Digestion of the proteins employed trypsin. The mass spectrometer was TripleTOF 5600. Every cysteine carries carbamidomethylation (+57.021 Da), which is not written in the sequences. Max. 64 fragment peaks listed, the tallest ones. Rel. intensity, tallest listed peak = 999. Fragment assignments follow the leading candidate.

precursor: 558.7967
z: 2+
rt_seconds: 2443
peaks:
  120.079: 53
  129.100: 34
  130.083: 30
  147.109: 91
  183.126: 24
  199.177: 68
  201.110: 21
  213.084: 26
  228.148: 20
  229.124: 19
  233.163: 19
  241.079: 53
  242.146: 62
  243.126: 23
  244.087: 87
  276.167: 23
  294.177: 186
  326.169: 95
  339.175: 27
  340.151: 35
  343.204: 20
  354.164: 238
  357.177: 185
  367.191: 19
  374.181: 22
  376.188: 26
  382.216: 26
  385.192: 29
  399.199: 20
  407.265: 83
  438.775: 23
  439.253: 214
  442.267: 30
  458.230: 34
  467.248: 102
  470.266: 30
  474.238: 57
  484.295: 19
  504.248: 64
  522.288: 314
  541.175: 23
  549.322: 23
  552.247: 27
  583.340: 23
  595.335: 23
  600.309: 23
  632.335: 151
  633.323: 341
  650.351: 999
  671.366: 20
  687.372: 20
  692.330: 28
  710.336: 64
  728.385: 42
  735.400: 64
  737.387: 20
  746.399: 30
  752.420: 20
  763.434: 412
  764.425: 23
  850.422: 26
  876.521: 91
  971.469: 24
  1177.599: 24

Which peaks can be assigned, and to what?
650.35 (y5), 763.43 (y6), 633.32 (y5-NH3), 522.29 (y4), 354.16 (b3), 439.25 (a4), 294.18 (y2), 357.18 (internal-IQD), 632.34 (y5-H2O), 467.25 (b4), 326.17 (a3), 876.52 (y7), 407.27 (y3), 710.34 (b6), 241.08 (b2), 120.08 (imm(F)), 129.10 (y1-H2O), 746.40 (y6-NH3), 692.33 (b6-H2O), 213.08 (a2), 376.19 (internal-DLF), 382.22 (y6++), 276.17 (y2-H2O)

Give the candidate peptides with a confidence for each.
[Gln->pyro-Glu]-QELIQDLFK
How sure: 0.99
Alternatives: -